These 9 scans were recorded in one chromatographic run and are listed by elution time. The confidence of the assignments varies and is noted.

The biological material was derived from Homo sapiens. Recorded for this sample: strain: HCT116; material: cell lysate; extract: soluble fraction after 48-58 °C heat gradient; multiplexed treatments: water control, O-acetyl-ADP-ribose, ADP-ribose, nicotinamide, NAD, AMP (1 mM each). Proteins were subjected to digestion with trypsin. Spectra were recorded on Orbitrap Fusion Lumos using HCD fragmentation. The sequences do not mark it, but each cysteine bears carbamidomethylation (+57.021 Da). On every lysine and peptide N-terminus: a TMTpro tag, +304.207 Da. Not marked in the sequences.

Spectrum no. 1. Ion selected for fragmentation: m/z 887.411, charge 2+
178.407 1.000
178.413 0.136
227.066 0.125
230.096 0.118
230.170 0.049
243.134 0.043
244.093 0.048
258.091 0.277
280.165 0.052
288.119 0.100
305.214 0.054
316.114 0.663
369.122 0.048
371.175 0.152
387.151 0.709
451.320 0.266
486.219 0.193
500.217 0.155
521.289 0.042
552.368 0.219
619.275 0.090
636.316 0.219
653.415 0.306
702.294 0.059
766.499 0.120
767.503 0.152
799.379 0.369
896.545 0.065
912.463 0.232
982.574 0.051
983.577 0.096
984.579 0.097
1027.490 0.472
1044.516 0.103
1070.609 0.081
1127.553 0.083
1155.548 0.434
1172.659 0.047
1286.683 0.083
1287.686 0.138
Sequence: TDDYLDQPCLET
Certainty: high, 99%
Modified residues: only the fixed ones; Formula: C69[13C]7H117N15[15N]2O29S; Calculated mass: 1772.8099 Da; Share of listed intensity explained: 30%; Species: Homo sapiens; Observed mass: 1772.807 Da
Interpreted peaks:
619.28  y5
521.29  b2
636.32  b3
799.38  b4
912.46  b5
1027.49  b6
1155.55  b7
1127.55  a7
371.18  int PCL
500.22  int PCLE
305.21  intact tag

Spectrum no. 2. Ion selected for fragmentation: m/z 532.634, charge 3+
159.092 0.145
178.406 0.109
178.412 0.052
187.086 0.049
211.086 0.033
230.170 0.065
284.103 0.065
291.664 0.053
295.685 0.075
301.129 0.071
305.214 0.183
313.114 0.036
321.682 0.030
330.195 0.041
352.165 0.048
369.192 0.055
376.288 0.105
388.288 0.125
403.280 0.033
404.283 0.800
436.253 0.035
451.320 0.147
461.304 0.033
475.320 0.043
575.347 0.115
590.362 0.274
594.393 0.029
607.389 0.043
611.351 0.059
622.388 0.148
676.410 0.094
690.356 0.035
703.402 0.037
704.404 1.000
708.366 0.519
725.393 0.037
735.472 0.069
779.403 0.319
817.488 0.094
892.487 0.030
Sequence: VWNLAN(-17.03)CK
Certainty: medium, 75%
Runners-up: something else - very low, 25%
Observed mass: 1594.880 Da
Interpreted peaks:
451.32  y1
611.35  y2
708.37  y3
779.40  y4
892.49  y5
404.28  b1
590.36  b2
704.40  b3
817.49  b4
690.36  y3-H2O
376.29  a1
676.41  a3
301.13  int WN
159.09  Imm-W
305.21  intact tag

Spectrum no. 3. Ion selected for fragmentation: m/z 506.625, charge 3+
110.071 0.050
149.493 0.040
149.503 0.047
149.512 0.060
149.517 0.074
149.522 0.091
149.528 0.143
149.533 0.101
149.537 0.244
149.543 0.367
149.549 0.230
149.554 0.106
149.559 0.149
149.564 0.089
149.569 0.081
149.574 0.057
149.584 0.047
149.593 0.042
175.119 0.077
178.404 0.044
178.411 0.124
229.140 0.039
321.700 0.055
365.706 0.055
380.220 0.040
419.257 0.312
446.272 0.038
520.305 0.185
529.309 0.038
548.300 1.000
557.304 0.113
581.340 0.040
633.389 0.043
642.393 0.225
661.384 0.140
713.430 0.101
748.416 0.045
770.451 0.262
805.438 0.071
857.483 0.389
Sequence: NELSGALT(-18.01)GLTR
Certainty: fairly high, 85%
Runners-up: something else - very low, 15%
Modified residues: dehydration on T8; Formula: C59[13C]7H113N17[15N]2O21; Calculated mass: 1516.8534 Da; Share of listed intensity explained: 55%; Species: Homo sapiens; Observed mass: 1516.853 Da
Interpreted peaks:
175.12  y1
446.27  y4
529.31  y5
642.39  y6
321.70  y6++
713.43  y7
770.45  y8
857.48  y9
419.26  b1
548.30  b2
661.38  b3
748.42  b4
805.44  b5
520.31  a2
633.39  a3

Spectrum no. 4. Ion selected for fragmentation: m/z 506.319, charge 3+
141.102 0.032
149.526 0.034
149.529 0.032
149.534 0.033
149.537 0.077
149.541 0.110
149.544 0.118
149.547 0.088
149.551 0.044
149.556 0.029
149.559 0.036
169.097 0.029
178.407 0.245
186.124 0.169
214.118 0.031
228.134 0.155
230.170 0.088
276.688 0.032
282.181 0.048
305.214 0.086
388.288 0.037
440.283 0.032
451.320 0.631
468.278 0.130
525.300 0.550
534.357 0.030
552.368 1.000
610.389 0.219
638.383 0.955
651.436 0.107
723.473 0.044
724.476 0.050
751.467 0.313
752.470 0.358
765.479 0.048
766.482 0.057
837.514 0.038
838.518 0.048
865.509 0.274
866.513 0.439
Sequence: YGLLNVTK as its M+1 isotope
Certainty: high, 99%
Modified residues: only the fixed ones; Formula: C58[13C]14H120N12[15N]4O18; Calculated mass: 1514.9318 Da; Share of listed intensity explained: 84%; Species: Homo sapiens; Observed mass: 1515.935 Da (M+1 peak)
Interpreted peaks:
451.32  y1
552.37  y2
276.69  y2++
651.44  y3
765.48  y4
468.28  b1
525.30  b2
638.38  b3
751.47  b4
865.51  b5
534.36  y2-H2O
440.28  a1
610.39  a3
723.47  a4
837.51  a5
186.12  int NV-CO
214.12  int NV
228.13  int LN
305.21  intact tag
724.48  a4 13C
752.47  b4 13C
766.48  y4 13C
838.52  a5 13C
866.51  b5 13C

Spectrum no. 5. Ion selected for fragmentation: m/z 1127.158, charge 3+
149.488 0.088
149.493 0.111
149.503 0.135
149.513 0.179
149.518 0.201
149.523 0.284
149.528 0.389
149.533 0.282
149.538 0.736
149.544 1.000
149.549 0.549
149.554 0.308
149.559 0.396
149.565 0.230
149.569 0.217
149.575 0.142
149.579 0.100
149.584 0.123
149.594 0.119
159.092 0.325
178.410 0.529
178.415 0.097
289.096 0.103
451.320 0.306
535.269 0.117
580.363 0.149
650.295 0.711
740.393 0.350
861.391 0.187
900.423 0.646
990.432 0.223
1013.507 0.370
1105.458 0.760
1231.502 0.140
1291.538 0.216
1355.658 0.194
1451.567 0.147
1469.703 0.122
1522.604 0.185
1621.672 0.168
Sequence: DDDPNEDWCAVCQNGGDLLCCEK as its M+1 isotope
Certainty: fairly high, 85%
Runners-up: DDDPNEDWCAVCQN(+0.98)GGDLLCCEK - very low, 10%
Deamidation and a 13C precursor both add about 1 Da.
Modified residues: only the fixed ones; Formula: C125[13C]14H214N34[15N]4O51S4; Calculated mass: 3377.4554 Da; Share of listed intensity explained: 45%; Species: Homo sapiens; Observed mass: 3378.452 Da (M+1 peak)
Interpreted peaks (first sequence):
451.32  y1
580.36  y2
740.39  y3
900.42  y4
1013.51  y5
1355.66  y9
1469.70  y10
535.27  b2
650.30  b3
861.39  b5
990.43  b6
1105.46  b7
1291.54  b8
1451.57  b9
1522.60  b10
1621.67  b11
289.10  int CQ
159.09  Imm-W

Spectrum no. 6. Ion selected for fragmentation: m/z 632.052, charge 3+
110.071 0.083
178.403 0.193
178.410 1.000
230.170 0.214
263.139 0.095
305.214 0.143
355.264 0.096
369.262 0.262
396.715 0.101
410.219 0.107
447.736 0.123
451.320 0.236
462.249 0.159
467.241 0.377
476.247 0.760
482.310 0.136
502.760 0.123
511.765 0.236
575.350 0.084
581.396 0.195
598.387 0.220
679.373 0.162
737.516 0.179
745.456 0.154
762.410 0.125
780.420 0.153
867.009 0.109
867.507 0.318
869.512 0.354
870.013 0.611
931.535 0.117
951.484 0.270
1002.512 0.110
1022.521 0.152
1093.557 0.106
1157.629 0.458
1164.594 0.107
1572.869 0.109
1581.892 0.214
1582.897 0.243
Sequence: KPEWFFK
Certainty: high, 99%
Modified residues: only the fixed ones; Formula: C75[13C]21H143N13[15N]6O19; Calculated mass: 1893.1334 Da; Share of listed intensity explained: 22%; Species: Homo sapiens; Observed mass: 1893.134 Da
Interpreted peaks:
451.32  y1
598.39  y2
745.46  y3
931.54  y4
1157.63  y6
737.52  b1
369.26  b1++
482.31  b3++
575.35  b4++
305.21  intact tag

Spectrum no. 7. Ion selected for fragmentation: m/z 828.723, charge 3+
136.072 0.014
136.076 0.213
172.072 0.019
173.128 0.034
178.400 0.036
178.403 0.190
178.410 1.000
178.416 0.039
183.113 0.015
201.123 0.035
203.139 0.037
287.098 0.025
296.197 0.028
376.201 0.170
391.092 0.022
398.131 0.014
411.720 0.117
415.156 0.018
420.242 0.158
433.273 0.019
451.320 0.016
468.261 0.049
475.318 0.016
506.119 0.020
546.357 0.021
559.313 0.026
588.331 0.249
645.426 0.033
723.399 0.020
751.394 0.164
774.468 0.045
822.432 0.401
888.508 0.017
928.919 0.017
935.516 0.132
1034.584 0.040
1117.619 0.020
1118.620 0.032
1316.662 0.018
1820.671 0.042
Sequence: DPAYAIVTVDDCDQGANGDIA
Certainty: fairly high, 90%
Modified residues: only the fixed ones; Formula: C98[13C]7H163N25[15N]2O40S; Calculated mass: 2483.1447 Da; Share of listed intensity explained: 42%; Species: Homo sapiens; Observed mass: 2483.147 Da
Interpreted peaks:
203.14  y2
420.24  b1
588.33  b3
751.39  b4
822.43  b5
935.52  b6
1034.58  b7
1117.62  b8-H2O
723.40  a4
287.10  int NGD
391.09  int DDC
506.12  int DDCD
136.08  Imm-Y

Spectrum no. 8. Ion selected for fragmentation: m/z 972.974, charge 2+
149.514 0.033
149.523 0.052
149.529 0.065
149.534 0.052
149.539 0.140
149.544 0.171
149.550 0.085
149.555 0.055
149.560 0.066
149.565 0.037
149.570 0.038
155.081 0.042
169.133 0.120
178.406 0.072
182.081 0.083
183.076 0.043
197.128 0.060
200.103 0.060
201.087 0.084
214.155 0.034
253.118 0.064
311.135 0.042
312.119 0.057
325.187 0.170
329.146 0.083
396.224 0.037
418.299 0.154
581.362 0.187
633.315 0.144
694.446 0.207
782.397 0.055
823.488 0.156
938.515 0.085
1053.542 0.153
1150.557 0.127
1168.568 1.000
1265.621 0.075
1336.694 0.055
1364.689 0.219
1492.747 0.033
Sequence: LYLEDDDPVQAEAY
Certainty: high, 99%
Modified residues: only the fixed ones; Formula: C81[13C]7H130N16[15N]2O31; Calculated mass: 1943.9325 Da; Share of listed intensity explained: 73%; Species: Homo sapiens; Observed mass: 1943.933 Da
Interpreted peaks:
182.08  y1
253.12  y2
418.30  b1
581.36  b2
694.45  b3
823.49  b4
938.52  b5
1053.54  b6
1168.57  b7
1265.62  b8
1364.69  b9
1492.75  b10
1150.56  b7-H2O
1336.69  a9
169.13  int PV-CO
183.08  int AE-H2O
197.13  int PV
200.10  int QA
201.09  int AE
311.14  int QAE-H2O
325.19  int PVQ
329.15  int QAE
396.22  int PVQA

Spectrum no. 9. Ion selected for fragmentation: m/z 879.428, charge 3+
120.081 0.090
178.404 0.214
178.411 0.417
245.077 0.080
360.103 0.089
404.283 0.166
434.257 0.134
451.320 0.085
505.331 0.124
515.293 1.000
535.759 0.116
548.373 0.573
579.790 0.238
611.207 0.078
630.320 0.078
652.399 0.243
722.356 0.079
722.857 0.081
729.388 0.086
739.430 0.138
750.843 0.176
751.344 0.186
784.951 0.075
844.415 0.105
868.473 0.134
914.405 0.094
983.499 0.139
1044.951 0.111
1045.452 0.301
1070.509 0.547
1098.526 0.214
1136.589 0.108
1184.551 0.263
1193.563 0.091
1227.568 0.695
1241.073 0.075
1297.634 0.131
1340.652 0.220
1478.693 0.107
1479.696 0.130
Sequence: EVWEETDGLDPNDFDPK with a sodium ion in place of a proton (+21.982 Da) (unlocalised)
Certainty: low, 40%
Runners-up: something else - low, 60%
Observed mass: 2635.262 Da
Interpreted peaks:
451.32  y1
548.37  y2
1136.59  y7
722.36  y10++
434.26  b1
1193.56  b7
505.33  a2
120.08  Imm-F
722.86  y10++ 13C